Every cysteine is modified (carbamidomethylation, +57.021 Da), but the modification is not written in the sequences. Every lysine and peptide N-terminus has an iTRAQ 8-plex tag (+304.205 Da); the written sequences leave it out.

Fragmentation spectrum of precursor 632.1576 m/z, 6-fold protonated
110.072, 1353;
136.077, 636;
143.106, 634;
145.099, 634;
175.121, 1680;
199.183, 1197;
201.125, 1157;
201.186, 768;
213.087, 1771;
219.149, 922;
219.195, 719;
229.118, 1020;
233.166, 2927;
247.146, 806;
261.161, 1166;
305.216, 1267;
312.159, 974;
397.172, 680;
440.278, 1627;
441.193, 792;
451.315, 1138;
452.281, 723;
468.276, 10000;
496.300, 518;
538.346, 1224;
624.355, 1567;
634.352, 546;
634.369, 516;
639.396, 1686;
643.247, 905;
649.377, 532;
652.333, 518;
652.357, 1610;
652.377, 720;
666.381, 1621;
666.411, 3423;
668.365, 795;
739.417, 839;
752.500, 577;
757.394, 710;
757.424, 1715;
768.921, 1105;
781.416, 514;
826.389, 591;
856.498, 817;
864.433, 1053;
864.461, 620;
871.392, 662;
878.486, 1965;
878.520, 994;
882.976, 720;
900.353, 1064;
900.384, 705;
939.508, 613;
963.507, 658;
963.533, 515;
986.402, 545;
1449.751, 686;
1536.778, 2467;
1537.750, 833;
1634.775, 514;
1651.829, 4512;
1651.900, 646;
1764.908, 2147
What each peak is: immonium H (110.072) | immonium Y (136.077) | y1+ (175.121) | internal VE-CO (201.125) | internal PD (213.087) | internal VF-CO (219.149) | internal VE (229.118) | internal FL-CO (233.166) | internal VF (247.146) | internal FL (261.161) | tag ion (305.216) | internal PDV (312.159) | internal PSPD (397.172) | a1+ (440.278) | b1+ (468.276) | y4+ (496.300) | y11++ (624.355) | b3-H2O+ (634.352) | y6-NH3+ (649.377) | b3+ (652.357) | y6+ (666.411) | b5+ (864.433) | y8+ (878.486) | y17++ (939.508) | b6+ (963.507) | y13+ (1449.751) | y14+ (1536.778) | y15-NH3+ (1634.775) | y15+ (1651.829) | y16+ (1764.908)
ID: YPSPDVESDAADIVFLIDSSDNVRPDGIAHIR
Confidence: 90%
Also possible: none
Calculated monoisotopic mass: 3786.9008 Da | Intensity explained: 64% | Bond coverage: 14 of 31 | From protein: Collagen type VI alpha 3 chain (COL6A3, A0ABI7X184) | Protein positions: 1219-1250 | Neutral mass: 3786.902 Da | Order taken from the database: P2-S3, P4-D5, E7-F15, S20-D21, N22-R24, P25-D26, G27-I28, A29-I31

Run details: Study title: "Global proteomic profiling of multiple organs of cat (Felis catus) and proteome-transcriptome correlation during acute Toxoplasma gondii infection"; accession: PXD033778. Derived from Felis catus. The sample: time: 7 days post-infection. The proteins were cleaved with trypsin. MS used: TripleTOF 5600.